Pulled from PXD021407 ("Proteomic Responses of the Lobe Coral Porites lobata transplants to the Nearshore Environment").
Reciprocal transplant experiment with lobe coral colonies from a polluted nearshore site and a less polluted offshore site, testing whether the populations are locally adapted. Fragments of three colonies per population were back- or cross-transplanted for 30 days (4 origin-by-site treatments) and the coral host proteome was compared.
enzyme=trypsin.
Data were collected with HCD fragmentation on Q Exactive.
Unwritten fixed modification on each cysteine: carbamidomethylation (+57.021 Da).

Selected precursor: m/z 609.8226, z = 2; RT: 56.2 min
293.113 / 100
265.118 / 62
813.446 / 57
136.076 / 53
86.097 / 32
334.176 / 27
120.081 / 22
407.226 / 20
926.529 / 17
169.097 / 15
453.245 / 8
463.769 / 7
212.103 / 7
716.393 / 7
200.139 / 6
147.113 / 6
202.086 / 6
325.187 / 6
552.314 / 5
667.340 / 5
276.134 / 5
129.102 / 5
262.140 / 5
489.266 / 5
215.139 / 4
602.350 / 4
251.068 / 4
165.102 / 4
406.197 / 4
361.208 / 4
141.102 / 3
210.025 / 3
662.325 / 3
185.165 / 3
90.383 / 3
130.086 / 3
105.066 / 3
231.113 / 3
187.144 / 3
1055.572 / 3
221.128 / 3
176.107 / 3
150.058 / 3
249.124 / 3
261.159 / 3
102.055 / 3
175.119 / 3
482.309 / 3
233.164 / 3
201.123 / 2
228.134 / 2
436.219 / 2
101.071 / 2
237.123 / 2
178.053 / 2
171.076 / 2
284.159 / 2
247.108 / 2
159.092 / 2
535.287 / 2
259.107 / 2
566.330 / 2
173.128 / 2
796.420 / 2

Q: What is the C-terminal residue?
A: Lysine (K)

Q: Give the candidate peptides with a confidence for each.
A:
1) YELPNLQVDK: 0.99

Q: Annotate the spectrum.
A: 86.10 is imm L/I, 101.07 is imm Q, 102.06 is imm E, 129.10 is y1-H2O, 130.09 is y1-NH3, 136.08 is imm Y, 147.11 is y1, 200.14 is int(NL-CO), 212.10 is int(PN), 228.13 is int(NL), 262.14 is y2, 265.12 is a2, 293.11 is b2, 325.19 is int(LPN), 361.21 is y3, 406.20 is b3, 407.23 is y7²⁺, 453.25 is int(PNLQ), 463.77 is y8²⁺, 489.27 is y4, 552.31 is int(PNLQV), 602.35 is y5, 667.34 is int(PNLQVD), 716.39 is y6, 796.42 is y7-NH3, 813.45 is y7, 926.53 is y8, 1055.57 is y9

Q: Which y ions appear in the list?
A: y1, y2, y3, y4, y5, y6, y7, y8 and y9.

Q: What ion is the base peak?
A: m/z: 293.113 | Ion: b2 | Description: the first 2 residues (YE), charge 1+

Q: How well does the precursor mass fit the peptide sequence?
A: The calculated m/z equals 609.8219; accordingly, the error equals +1.2 ppm.